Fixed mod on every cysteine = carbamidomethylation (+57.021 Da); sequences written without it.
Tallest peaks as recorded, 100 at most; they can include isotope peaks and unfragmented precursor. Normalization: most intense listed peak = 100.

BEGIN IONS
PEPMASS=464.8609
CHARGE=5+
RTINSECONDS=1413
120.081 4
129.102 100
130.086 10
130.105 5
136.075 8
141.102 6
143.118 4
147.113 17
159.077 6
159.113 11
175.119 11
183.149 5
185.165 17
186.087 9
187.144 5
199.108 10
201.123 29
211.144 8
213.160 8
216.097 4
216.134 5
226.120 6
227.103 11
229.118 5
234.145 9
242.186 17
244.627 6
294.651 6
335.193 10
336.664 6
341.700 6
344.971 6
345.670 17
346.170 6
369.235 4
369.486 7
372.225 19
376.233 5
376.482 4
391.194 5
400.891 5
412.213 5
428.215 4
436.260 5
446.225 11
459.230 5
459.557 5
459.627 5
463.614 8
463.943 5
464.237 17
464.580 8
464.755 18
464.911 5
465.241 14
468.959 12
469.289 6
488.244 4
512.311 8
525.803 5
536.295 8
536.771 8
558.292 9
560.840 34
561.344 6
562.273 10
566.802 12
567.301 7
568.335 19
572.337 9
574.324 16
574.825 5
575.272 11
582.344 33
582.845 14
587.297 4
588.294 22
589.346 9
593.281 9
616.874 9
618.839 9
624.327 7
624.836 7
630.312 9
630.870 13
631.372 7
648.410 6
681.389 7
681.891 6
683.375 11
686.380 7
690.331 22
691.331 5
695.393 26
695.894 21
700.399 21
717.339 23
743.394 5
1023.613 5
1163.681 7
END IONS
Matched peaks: y1 +K (147.113); y2 +S (234.145); y3 +T (335.193); y5 +EE (593.281); y6 +P (690.331); y6++ (345.670); b2 +LK (242.186); b13+++ (468.959); y1-H2O (129.102); y1-NH3 (130.086); y2-H2O (216.134); y4-H2O (446.225); y5-H2O (575.272); y6-H2O++ (336.664); y1-H2O isotope (130.105); y6++ isotope (346.170); b13+++ isotope (469.289); y6 isotope (691.331)
What it could be:
  LKPAKDKDGKPLLPEPEETSK, fairly high, 90%
Modified residues: none; Formula: C103H174N26O34; Calculated mass: 2319.2686 Da; Error: -0.2 ppm; Backbone bonds with an ion: 7 of 20; Protein: Calpastatin (Cast, P51125); Neutral mass: 2319.268 Da; Order not shown by the fragments: L1-K2, P3-L13, P14-E15

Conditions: Sample origin: Mus musculus. Experimental condition: material: keratinocytes; genotype: Cre-inducible TurboID-MAP3K1 transgenic. For digestion, trypsin was used. Acquisition details: instrument Orbitrap Eclipse, fragmentation HCD.